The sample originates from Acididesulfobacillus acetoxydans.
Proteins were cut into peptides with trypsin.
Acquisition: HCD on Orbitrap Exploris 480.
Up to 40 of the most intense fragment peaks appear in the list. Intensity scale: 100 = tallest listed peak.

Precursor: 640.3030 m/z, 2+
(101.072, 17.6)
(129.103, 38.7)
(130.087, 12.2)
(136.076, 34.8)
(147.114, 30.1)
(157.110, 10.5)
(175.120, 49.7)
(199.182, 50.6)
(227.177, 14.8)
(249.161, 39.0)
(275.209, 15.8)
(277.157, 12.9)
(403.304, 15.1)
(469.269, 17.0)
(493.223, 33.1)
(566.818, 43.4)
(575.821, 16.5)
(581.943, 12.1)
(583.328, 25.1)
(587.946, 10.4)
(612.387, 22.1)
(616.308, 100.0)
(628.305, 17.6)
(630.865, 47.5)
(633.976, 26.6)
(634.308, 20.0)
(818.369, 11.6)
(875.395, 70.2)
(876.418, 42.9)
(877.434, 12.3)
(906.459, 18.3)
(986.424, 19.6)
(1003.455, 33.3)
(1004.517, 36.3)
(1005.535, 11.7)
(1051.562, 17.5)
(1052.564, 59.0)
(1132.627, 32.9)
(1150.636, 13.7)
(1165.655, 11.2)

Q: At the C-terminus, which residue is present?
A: Arginine (R).

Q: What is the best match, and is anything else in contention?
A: LYQGSDPSQER [99%]

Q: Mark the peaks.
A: 616.308 y5 | 875.395 y8 | 175.120 y1 | 249.161 a2 | 136.076 immonium Y | 1003.455 y9 | 493.223 y9-H2O(2+) | 986.424 y9-NH3 | 101.072 immonium Q | 277.157 b2 | 818.369 y7 | 157.110 y1-H2O

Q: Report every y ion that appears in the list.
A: y1, y5, y7, y8 and y9.

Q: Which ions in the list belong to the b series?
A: b2.

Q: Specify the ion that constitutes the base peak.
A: m/z 616.308 is labelled y5, which refers to the last 5 residues (PSQER), charge 1+.

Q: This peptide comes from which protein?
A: Acid phosphatase/vanadium-dependent haloperoxidase related protein (DEACI_2517, A0A8S0Y3I8), residues 108 to 118.